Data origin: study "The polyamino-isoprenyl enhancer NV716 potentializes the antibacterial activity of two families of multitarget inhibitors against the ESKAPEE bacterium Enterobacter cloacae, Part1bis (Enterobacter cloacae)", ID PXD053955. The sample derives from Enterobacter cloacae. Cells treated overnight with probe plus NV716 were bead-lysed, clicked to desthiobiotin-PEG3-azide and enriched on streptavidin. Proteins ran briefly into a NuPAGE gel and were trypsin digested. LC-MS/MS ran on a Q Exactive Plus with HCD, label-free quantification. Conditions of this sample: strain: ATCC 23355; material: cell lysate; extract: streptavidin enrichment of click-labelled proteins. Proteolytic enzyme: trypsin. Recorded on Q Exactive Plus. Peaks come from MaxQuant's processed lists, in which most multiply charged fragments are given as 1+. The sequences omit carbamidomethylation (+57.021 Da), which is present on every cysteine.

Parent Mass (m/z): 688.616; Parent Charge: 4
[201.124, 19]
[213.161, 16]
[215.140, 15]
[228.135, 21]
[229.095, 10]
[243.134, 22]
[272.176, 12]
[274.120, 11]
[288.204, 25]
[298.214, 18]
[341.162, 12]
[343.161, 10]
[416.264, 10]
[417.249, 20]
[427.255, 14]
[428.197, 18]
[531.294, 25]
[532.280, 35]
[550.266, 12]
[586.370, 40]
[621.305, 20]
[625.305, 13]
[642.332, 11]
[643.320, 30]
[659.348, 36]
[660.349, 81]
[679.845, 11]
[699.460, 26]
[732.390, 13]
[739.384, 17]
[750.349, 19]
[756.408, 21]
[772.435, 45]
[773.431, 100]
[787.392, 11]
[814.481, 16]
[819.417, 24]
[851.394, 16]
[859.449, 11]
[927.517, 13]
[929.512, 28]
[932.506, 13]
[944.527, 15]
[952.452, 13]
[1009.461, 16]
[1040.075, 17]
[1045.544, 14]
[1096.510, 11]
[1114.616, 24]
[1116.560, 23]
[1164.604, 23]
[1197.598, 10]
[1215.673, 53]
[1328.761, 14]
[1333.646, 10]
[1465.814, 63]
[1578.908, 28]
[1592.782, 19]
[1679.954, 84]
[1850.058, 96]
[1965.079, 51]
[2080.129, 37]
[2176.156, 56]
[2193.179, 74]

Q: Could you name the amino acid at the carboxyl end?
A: R, arginine.

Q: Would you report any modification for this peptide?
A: None to report.

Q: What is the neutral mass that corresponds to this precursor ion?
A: 2750.435 Da, obtained as 4 × (m/z − 1.00728).

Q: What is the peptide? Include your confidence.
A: ATWSINNDGITLHLTGKDDLGLIQR
Est. probability: 0.99
Next best: none close

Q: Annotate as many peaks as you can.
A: [(1850.058, "y(17)"), (1679.954, "y(15)"), (2193.179, "y(20)"), (1465.814, "y(13)"), (2176.156, "y(20)-17"), (1215.673, "y(11)"), (1965.079, "y(18)"), (586.370, "y(5)"), (1578.908, "y(14)"), (929.512, "y(8)"), (699.460, "y(6)"), (819.417, "b(15)(2+)"), (1114.616, "y(10)"), (228.135, "internal-IN"), (201.124, "internal-SI"), (428.197, "b(4)-18"), (1040.075, "y(19)(2+)"), (814.481, "y(7)"), (215.140, "internal-IT"), (1328.761, "y(12)"), (341.162, "b(3)-18"), (274.120, "internal-WS"), (229.095, "internal-NN"), (416.264, "y(3)")]

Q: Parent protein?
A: Aminopeptidase PepB (pepB, A0A7H8UEH3), residues 22 to 46.

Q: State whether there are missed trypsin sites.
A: Total missed: 1 (after K17).

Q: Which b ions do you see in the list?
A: b15.